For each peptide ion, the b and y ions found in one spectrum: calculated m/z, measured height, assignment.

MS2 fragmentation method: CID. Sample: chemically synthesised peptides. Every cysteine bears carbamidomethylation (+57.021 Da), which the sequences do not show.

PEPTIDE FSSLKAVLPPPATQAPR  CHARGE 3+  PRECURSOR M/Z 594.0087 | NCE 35
172.11[1] [y3++], 175.12[1] [y1], 235.11[1] [b2], 236.14[1] [y4++], 272.17[1] [y2],
282.16[1] [b5++], 286.66[1] [y5++], 317.68[1] [b6++], 322.14[1] [b3], 322.18[1] [y6++],
343.21[2] [y3], 367.22[1] [b7++], 370.71[2] [y7++], 419.23[7] [y8++], 423.76[2] [b8++],
435.22[1] [b4], 467.76[100] [y9++], 471.27[3] [y4], 472.28[27] [b9++], 520.81[10] [b10++],
524.30[6] [y10++], 563.32[2] [b5], 569.34[2] [b11++], 604.86[1] [b12++], 634.36[1] [b6],
643.35[9] [y6], 655.38[3] [b13++], 673.40[1] [y13++], 719.41[2] [b14++], 729.94[2] [y14++],
733.42[5] [b7], 740.40[20] [y7], 754.93[2] [b15++], 773.46[5] [y15++], 803.45[1] [b16++],
816.98[2] [y16++], 837.46[16] [y8], 846.51[59] [b8], 934.51[3] [y9], 943.56[2] [b9],
1040.61[1] [b10], 1047.59[1] [y10], 1137.67[1] [b11], 1146.66[1] [y11], 1217.70[1] [y12],
1309.75[1] [b13]

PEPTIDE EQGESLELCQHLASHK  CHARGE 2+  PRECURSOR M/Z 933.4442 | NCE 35
315.13[1] [b3], 371.20[18] [y3], 442.24[27] [y4], 444.17[6] [b4], 490.74[2] [y8++],
531.20[3] [b5], 547.28[5] [y9++], 555.32[25] [y5], 611.80[4] [y10++], 644.29[6] [b6],
656.29[8] [b11++], 692.38[42] [y6], 711.86[38] [y12++], 712.83[2] [b12++], 748.35[5] [b13++],
773.33[6] [b7], 776.38[33] [y13++], 804.89[43] [y14++], 820.44[39] [y7], 860.39[100] [b15++],
886.42[14] [b8], 980.47[58] [y8], 1046.45[9] [b9], 1093.56[97] [y9], 1222.60[59] [y10],
1311.56[18] [b11], 1335.68[18] [y11], 1422.72[26] [y12], 1424.65[28] [b12], 1495.68[25] [b13],
1582.72[10] [b14], 1608.78[7] [y14], 1719.78[4] [b15]

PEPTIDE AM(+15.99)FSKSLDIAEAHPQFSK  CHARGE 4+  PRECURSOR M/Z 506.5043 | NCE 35
147.11[1] [y1], 191.11[1] [y3++], 219.08[7] [b2], 234.14[1] [y2], 248.47[1] [y6+++],
255.14[1] [y4++], 272.15[1] [y7+++], 291.14[1] [b5++], 303.67[3] [y5++], 315.16[1] [y8+++],
334.66[1] [b6++], 366.15[2] [b3], 372.20[2] [y6++], 376.53[3] [y10+++], 381.21[5] [y3],
391.20[3] [b7++], 407.71[16] [y7++], 448.71[7] [b8++], 453.18[3] [b4], 472.24[7] [y8++],
473.23[6] [b13+++], 481.58[1] [y13+++], 509.27[1] [y4], 524.28[2] [y14+++], 540.77[2] [b10++],
548.27[2] [b15+++], 553.29[15] [y15+++], 564.30[16] [y10++], 581.28[2] [b5], 602.31[100] [y16+++],
605.29[2] [b11++], 606.32[13] [y5], 621.81[19] [y11++], 626.30[1] [b17+++], 640.81[1] [b12++],
651.32[11] [y17+++], 668.31[3] [b6], 678.35[3] [y12++], 709.34[3] [b13++], 721.87[4] [y13++],
743.38[1] [y6], 757.87[1] [b14++], 781.39[2] [b7], 785.91[1] [y14++], 814.42[1] [y7],
829.43[1] [y15++], 895.43[1] [b16++], 896.42[4] [b8], 943.46[1] [y8], 976.48[1] [y17++],
1009.50[1] [b9], 1014.50[1] [y9], 1080.54[1] [b10], 1209.58[1] [b11], 1280.62[1] [b12]

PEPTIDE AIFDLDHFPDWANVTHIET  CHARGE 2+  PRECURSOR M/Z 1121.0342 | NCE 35
362.19[2] [y3], 499.25[5] [y4], 528.76[1] [b9++], 535.77[1] [y9++], 560.31[1] [b5],
593.28[2] [y10++], 600.30[14] [y5], 675.33[6] [b6], 679.31[1] [b11++], 699.37[5] [y6],
771.85[5] [b13++], 812.39[20] [b7], 813.41[12] [y7], 821.39[7] [b14++], 884.45[8] [y8],
897.93[8] [y15++], 940.44[47] [b16++], 955.44[4] [y16++], 959.46[57] [b8], 996.98[81] [b17++],
1028.97[2] [y17++], 1056.51[4] [b9], 1061.51[100] [b18++], 1070.53[27] [y9], 1085.52[6] [y18++],
1171.54[29] [b10], 1185.55[2] [y10], 1282.61[53] [y11], 1357.62[9] [b11], 1428.66[7] [b12],
1429.67[16] [y12], 1542.70[9] [b13], 1566.73[12] [y13], 1641.77[15] [b14], 1681.76[5] [y14],
1742.82[12] [b15], 1879.88[1] [b16]

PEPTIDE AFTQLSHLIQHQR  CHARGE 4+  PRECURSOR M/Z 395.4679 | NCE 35
147.42[1] [y3+++], 152.09[1] [y2++], 175.12[1] [y1], 219.11[8] [b2], 220.62[1] [y3++],
284.65[1] [y4++], 303.18[2] [y2], 311.18[2] [y7+++], 320.16[1] [b3], 340.19[1] [y8+++],
341.19[2] [y5++], 377.88[5] [y9+++], 397.74[1] [y6++], 420.57[5] [y10+++], 426.23[1] [b11+++],
440.24[2] [y3], 448.22[8] [b4], 454.25[100] [y11+++], 466.26[2] [y7++], 468.92[1] [b12+++],
503.28[9] [y12+++], 509.78[1] [y8++], 561.30[1] [b5], 566.32[5] [y9++], 568.30[1] [y4],
570.31[1] [b10++], 630.35[2] [y10++], 648.34[1] [b6], 681.38[1] [y5], 702.87[1] [b12++],
785.39[1] [b7], 794.46[1] [y6], 931.52[1] [y7], 1018.55[1] [y8]

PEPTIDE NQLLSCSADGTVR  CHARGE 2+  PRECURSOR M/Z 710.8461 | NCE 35
243.11[16] [b2], 274.19[3] [y2], 353.18[1] [y7++], 356.19[40] [b3], 375.24[3] [y3],
432.26[17] [y4], 433.20[2] [y8++], 469.28[19] [b4], 476.71[1] [y9++], 533.25[1] [y10++],
547.28[13] [y5], 556.31[7] [b5], 589.80[4] [y11++], 618.32[11] [y6], 653.82[4] [y12++],
705.35[8] [y7], 716.34[1] [b6], 803.37[3] [b7], 865.38[28] [y8], 874.41[4] [b8],
952.42[100] [y9], 989.44[9] [b9], 1046.46[2] [b10], 1065.50[48] [y10], 1147.50[3] [b11],
1178.58[33] [y11], 1246.57[3] [b12]

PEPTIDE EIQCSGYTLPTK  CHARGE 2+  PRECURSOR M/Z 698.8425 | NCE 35
243.13[1] [b2], 248.16[4] [y2], 345.21[100] [y3], 371.19[4] [b3], 390.22[1] [y7++],
458.30[22] [y4], 531.22[3] [b4], 559.34[20] [y5], 577.78[35] [y10++], 618.26[4] [b5],
634.32[8] [y11++], 675.28[5] [b6], 722.41[7] [y6], 779.43[15] [y7], 838.34[6] [b7],
866.46[17] [y8], 939.39[10] [b8], 1026.49[20] [y9], 1052.47[44] [b9], 1149.52[1] [b10],
1154.55[6] [y10], 1250.57[3] [b11], 1267.64[1] [y11]

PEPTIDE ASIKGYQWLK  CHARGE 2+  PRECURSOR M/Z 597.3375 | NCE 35
229.14[1] [b5++], 260.20[5] [y2], 272.16[2] [b3], 369.20[1] [y5++], 374.70[1] [b7++],
400.26[2] [b4], 446.28[7] [y3], 457.28[3] [b5], 461.76[22] [y7++], 467.74[4] [b8++],
518.30[15] [y8++], 524.28[3] [b9++], 561.82[12] [y9++], 574.33[8] [y4], 620.34[3] [b6],
737.40[9] [y5], 748.40[11] [b7], 794.42[100] [y6], 922.51[25] [y7], 934.48[15] [b8],
1035.60[2] [y8], 1047.56[16] [b9], 1122.63[1] [y9]

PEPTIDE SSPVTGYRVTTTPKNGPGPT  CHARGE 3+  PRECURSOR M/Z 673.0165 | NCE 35
217.12[4] [y2], 272.12[1] [b3], 274.14[1] [y3], 371.19[11] [y4], 384.21[10] [y8++],
424.72[4] [b8++], 428.21[4] [y5], 434.73[5] [y9++], 472.24[8] [b5], 474.25[8] [b9++],
485.25[3] [y10++], 524.77[14] [b10++], 529.26[3] [b6], 535.78[7] [y11++], 542.26[2] [y6],
575.30[8] [b11++], 585.31[4] [y12++], 625.82[34] [b12++], 674.35[1] [b13++], 692.33[1] [b7],
738.40[4] [b14++], 744.89[13] [y14++], 767.40[55] [y8], 773.40[61] [y15++], 795.42[7] [b15++],
823.93[100] [y16++], 848.43[3] [b8], 868.45[11] [y9], 872.45[4] [b17++], 873.46[20] [y17++],
900.97[34] [b18++], 921.99[58] [y18++], 947.49[6] [b9], 949.49[4] [b19++], 965.51[1] [y19++],
969.50[12] [y10], 1048.54[3] [b10], 1070.55[4] [y11], 1149.59[2] [b11], 1169.62[1] [y12],
1250.64[4] [b12]

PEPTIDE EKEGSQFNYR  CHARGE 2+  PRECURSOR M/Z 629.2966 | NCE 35
258.14[7] [b2], 266.12[1] [b5++], 338.18[13] [y2], 364.18[1] [y5++], 387.19[19] [b3],
444.21[2] [b4], 452.23[17] [y3], 500.73[1] [y8++], 531.24[2] [b5], 564.78[45] [y9++],
599.29[36] [y4], 659.30[2] [b6], 727.35[25] [y5], 806.37[3] [b7], 814.38[16] [y6],
871.41[78] [y7], 920.41[3] [b8], 1000.45[100] [y8], 1083.47[3] [b9], 1128.54[1] [y9]

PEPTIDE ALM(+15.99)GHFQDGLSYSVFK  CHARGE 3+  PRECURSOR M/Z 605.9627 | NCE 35
185.13[4] [b2], 197.13[1] [y3++], 240.64[1] [y4++], 294.18[4] [y2], 322.18[1] [y5++],
332.16[2] [b3], 365.69[6] [y6++], 393.25[3] [y3], 401.19[4] [b7++], 422.23[3] [y7++],
450.74[2] [y8++], 458.70[12] [b8++], 480.28[11] [y4], 487.21[20] [b9++], 508.26[3] [y9++],
526.24[6] [b5], 543.76[42] [b10++], 572.29[1] [y10++], 587.27[23] [b11++], 643.34[29] [y5],
645.82[1] [y11++], 668.80[1] [b12++], 673.31[2] [b6], 712.32[2] [b13++], 714.35[2] [y12++],
730.38[100] [y6], 742.86[20] [y13++], 761.85[1] [b14++], 801.37[6] [b7], 816.38[93] [y14++],
835.39[3] [b15++], 843.46[10] [y7], 872.92[1] [y15++], 900.48[11] [y8], 916.40[3] [b8],
973.42[14] [b9], 1015.51[8] [y9], 1086.50[4] [b10], 1143.57[1] [y10], 1173.54[1] [b11],
1290.64[1] [y11]